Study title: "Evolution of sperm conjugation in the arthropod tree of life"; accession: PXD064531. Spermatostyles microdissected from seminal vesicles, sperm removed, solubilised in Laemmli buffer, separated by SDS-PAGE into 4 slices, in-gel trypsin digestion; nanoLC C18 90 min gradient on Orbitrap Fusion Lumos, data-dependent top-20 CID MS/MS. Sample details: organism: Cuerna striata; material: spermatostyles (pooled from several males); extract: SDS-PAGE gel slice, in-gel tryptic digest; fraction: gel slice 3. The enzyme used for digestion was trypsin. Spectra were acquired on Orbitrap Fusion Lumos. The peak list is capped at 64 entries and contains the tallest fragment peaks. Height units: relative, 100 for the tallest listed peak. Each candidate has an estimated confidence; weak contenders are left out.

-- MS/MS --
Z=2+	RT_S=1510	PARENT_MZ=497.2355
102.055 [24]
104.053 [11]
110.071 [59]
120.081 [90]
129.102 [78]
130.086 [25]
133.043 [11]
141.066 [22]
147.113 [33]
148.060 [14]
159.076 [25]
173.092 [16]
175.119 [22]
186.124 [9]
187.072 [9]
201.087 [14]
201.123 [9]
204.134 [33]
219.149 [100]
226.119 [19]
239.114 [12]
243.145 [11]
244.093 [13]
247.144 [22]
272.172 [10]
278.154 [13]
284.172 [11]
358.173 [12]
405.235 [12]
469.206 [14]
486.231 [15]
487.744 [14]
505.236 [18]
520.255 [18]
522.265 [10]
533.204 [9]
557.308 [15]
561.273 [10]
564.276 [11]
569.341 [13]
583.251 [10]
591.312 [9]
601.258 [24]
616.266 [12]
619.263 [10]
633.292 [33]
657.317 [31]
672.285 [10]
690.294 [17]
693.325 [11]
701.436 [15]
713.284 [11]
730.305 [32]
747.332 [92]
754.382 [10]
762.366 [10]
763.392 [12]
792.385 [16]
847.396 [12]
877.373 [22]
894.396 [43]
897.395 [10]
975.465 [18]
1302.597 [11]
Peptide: VFNKDQNE (good, 95%)
Modified residues: none
Chemical formula: C42H64N12O16
Precursor error: +0.1 ppm
Backbone bonds with an ion: 3 of 7
Source protein: Hemocyanin C-terminal domain-containing protein (g.21748, A0A1B6F5E8)
Order not fixed by the main ion series: N3-N7
Annotated peaks:
102.06	imm E
120.08	imm F
148.06	y1
219.15	a2
244.09	y2-H2O
247.14	b2
358.17	b6-NH3^2+
486.23	internal-NKDQ
730.31	y6-NH3
747.33	y6
877.37	y7-NH3
894.40	y7